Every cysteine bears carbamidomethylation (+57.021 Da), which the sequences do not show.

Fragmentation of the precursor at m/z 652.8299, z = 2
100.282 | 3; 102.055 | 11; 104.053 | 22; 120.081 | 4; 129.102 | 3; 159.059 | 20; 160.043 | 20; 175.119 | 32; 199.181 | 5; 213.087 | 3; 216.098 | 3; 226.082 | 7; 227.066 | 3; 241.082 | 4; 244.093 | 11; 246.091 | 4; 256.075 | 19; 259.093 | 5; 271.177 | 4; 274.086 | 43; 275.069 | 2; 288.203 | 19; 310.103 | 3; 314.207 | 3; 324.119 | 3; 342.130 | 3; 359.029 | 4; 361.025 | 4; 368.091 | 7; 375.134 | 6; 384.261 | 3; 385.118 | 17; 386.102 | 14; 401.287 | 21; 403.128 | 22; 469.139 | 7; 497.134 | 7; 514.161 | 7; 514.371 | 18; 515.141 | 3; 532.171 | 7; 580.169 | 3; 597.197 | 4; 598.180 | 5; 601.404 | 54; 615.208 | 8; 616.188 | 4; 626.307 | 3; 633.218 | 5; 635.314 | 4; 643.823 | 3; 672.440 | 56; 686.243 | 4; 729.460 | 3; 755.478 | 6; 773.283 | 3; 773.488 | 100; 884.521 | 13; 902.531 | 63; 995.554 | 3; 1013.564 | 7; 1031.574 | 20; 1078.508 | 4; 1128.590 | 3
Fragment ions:
102.055: imm(E)
104.053: imm(M)
160.043: b1
175.119: y1
216.098: int. NE-28
226.082: int. NE-18
241.082: int. EE-18
244.093: int. NE
246.091: a2
256.075: b2-18
259.093: int. EE
271.177: y2-17
274.086: b2
288.203: y2
314.207: int. SLL
375.134: a3
384.261: y3-17
385.118: b3-18
386.102: b3-17
401.287: y3
403.128: b3
514.161: b4-18
514.371: y4
515.141: b4-17
532.171: b4
601.404: y5
615.208: b5-18
616.188: b5-17
633.218: b5
643.823: precursor-18^2+
672.440: y6
686.243: b6-18
755.478: y7-18
773.283: b7-18
773.488: y7
884.521: y8-18
902.531: y8
1013.564: y9-18
1031.574: y9
1128.590: y10-17
ID: [Formyl]-MNEETASLLLR
Reliability: likely

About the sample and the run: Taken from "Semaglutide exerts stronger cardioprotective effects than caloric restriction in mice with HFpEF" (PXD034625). Sample source (organism): Mus musculus. Sample conditions: material: blood plasma. Digestion was done with trypsin. The peptide ions were fragmented by HCD.